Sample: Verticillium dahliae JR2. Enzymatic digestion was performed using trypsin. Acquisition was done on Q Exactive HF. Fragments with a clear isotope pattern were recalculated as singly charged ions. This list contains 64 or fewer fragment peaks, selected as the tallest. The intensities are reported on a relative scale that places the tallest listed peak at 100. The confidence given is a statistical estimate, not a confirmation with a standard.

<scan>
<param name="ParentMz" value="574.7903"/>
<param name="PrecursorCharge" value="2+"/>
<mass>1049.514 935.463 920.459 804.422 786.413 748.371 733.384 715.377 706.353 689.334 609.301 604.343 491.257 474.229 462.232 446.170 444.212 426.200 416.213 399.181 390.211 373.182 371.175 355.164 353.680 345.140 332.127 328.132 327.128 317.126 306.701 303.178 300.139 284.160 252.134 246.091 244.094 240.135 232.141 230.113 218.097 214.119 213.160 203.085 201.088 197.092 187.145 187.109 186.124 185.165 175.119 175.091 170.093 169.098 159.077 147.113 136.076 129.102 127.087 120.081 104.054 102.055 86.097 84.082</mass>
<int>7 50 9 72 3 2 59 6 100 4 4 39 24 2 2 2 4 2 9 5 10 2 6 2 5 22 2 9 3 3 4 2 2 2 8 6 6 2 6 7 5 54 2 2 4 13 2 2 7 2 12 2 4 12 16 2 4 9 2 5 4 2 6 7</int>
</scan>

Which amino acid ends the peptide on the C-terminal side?
Arginine (R).

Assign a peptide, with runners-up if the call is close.
VNMAELTSQR
Confidence in the match: almost certain
Could also be: n/a

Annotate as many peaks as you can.
175.12 (y_1) | 303.18 (y_2) | 390.21 (y_3) | 491.26 (y_4) | 604.34 (y_5) | 733.38 (y_6) | 804.42 (y_7) | 935.46 (y_8) | 1049.51 (y_9) | 214.12 (b_2) | 373.18 (y_3-NH3) | 474.23 (y_4-NH3) | 715.38 (y_6-H2O) | 786.41 (y_7-H2O) | 197.09 (b_2-NH3) | 328.13 (b_3-NH3) | 186.12 (a_2) | 175.09 (int(MA-CO)) | 201.09 (int(AE)) | 203.09 (int(MA)) | 218.10 (int(NM-CO)) | 246.09 (int(NM)) | 317.13 (int(NMA)) | 332.13 (int(MAE)) | 446.17 (int(NMAE)) | 86.10 (immonium L/I) | 102.06 (immonium E) | 104.05 (immonium M)

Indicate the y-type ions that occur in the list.
y1, y2, y3, y4, y5, y6, y7, y8 and y9.

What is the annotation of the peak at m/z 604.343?
The peak at m/z 604.343 is y_5: the last 5 residues (LTSQR), charge 1+.

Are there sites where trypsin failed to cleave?
Zero.